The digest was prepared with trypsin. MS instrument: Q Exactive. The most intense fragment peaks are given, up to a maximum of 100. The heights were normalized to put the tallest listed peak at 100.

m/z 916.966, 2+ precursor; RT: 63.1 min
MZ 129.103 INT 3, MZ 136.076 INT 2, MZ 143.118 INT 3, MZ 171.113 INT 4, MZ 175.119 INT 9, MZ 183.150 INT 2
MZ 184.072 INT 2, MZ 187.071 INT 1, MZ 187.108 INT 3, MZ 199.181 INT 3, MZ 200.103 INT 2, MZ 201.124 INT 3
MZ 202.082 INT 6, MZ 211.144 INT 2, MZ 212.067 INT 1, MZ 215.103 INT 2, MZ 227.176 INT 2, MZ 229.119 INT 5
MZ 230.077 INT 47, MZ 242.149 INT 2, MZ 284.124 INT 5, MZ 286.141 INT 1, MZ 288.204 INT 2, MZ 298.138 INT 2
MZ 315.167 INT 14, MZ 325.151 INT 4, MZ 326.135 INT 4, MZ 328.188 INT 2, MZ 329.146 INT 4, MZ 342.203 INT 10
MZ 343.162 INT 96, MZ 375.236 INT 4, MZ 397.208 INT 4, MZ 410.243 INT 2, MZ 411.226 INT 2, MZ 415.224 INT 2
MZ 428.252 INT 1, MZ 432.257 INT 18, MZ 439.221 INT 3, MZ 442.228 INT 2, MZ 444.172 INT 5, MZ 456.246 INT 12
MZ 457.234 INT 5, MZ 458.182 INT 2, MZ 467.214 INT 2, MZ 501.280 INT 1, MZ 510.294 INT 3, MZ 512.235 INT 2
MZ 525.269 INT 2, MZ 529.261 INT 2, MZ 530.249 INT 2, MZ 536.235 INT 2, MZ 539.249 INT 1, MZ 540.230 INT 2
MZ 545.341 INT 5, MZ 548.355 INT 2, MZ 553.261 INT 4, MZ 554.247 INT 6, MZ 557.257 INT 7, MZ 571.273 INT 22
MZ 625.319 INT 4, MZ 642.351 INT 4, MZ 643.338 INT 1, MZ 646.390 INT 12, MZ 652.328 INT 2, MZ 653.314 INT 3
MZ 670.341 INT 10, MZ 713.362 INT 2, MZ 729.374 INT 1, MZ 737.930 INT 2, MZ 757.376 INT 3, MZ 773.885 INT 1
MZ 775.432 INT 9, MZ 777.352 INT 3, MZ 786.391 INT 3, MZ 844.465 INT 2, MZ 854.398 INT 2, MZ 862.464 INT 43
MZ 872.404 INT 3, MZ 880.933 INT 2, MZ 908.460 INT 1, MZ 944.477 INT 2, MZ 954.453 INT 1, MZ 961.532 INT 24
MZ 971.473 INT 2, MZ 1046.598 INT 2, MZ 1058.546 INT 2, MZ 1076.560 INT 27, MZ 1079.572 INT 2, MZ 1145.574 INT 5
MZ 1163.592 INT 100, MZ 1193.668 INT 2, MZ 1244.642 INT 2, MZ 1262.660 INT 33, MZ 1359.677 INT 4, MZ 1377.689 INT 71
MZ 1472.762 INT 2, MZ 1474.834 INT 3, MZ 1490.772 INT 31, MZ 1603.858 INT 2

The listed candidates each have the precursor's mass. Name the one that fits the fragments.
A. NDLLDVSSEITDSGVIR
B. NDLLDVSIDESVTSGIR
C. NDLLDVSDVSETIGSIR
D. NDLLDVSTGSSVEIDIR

C - NDLLDVSDVSETIGSIR.

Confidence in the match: 99%
Explained peaks: 143.118: internal IG-CO, 171.113: internal IG, 175.119: y(1)+, 187.108: internal VS, 199.181: internal LL-CO, 201.124: internal SI, 202.082: a(2)+, 212.067: b(2)-H2O+, 215.103: internal DV, 227.176: internal LL, 229.119: internal DL, 230.077: b(2)+, 288.204: y(2)+, 315.167: a(3)+, 325.151: b(3)-H2O+, 326.135: b(3)-NH3+, 328.188: internal LDV, 342.203: internal DLL, 343.162: b(3)+, 375.236: y(3)+, 415.224: internal LDVS, 428.252: a(4)+, 432.257: y(4)+, 439.221: b(4)-NH3+, 456.246: b(4)+, 457.234: internal DLLD, 545.341: y(5)+, 553.261: b(5)-H2O+, 554.247: b(5)-NH3+, 571.273: b(5)+, 642.351: a(6)+, 646.390: y(6)+, 652.328: b(6)-H2O+, 653.314: b(6)-NH3+, 670.341: b(6)+, 729.374: a(7)+, 757.376: b(7)+, 775.432: y(7)+, 854.398: b(8)-H2O+, 862.464: y(8)+, 872.404: b(8)+, 908.460: precursor-NH3++, 961.532: y(9)+, 971.473: b(9)+, 1058.546: y(10)-H2O+, 1076.560: y(10)+, 1145.574: y(11)-H2O+, 1163.592: y(11)+, 1244.642: y(12)-H2O+, 1262.660: y(12)+, 1359.677: y(13)-H2O+, 1377.689: y(13)+, 1472.762: y(14)-H2O+, 1490.772: y(14)+, 1603.858: y(15)+